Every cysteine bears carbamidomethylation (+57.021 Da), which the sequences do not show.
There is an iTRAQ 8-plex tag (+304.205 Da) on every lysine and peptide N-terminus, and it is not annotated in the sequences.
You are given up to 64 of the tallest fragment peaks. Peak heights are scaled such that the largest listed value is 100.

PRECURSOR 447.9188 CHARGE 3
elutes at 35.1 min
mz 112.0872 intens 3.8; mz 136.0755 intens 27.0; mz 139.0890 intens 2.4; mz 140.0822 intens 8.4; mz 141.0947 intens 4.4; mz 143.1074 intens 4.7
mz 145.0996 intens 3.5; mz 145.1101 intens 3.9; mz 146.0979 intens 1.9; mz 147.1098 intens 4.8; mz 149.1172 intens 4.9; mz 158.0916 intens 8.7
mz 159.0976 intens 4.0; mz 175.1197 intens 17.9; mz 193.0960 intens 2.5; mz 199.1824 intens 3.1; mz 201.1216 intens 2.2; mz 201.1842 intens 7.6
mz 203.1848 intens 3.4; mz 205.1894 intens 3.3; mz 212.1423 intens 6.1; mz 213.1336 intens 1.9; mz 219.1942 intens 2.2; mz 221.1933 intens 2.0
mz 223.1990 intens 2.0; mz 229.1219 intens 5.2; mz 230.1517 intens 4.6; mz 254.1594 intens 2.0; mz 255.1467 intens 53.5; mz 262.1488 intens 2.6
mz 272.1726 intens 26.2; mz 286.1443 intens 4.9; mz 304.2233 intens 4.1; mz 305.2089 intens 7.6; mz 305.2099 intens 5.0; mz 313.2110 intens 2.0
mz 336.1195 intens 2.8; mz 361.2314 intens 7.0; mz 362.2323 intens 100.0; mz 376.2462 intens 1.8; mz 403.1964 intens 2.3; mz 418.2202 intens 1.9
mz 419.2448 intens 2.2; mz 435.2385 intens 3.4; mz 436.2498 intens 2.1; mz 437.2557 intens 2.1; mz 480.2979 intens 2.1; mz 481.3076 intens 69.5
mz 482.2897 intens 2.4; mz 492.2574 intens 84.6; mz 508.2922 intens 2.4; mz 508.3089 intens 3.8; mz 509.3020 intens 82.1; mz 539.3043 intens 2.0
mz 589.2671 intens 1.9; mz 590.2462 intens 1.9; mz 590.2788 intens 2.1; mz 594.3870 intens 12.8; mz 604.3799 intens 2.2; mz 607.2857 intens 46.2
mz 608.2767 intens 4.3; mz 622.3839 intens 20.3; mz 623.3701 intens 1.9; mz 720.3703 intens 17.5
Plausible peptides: {"GFLIDGYPR": 0.99}
Precursor error: -3.7 ppm; Share of listed intensity explained: 78%; Bonds covered: 8 of 8; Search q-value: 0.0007; Organism: Felis catus; Observed mass: 1340.735 Da
What each peak is: Imm-R-NH3 (112.0872), Imm-Y (136.0755), y1-NH3 (158.0916), y1 (175.1197), y2-NH3 (255.1467), y2 (272.1726), int. DGY (336.1195), b1 (362.2323), y3 (435.2385), a2 (481.3076), y4 (492.2574), b2 (509.3020), a3 (594.3870), b3-H2O (604.3799), y5 (607.2857), b3 (622.3839), y6 (720.3703)

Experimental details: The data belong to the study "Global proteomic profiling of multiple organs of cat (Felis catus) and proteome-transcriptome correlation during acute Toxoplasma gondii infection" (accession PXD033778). The sample originates from Felis catus. Digestion protease: trypsin. The instrument used was TripleTOF 5600.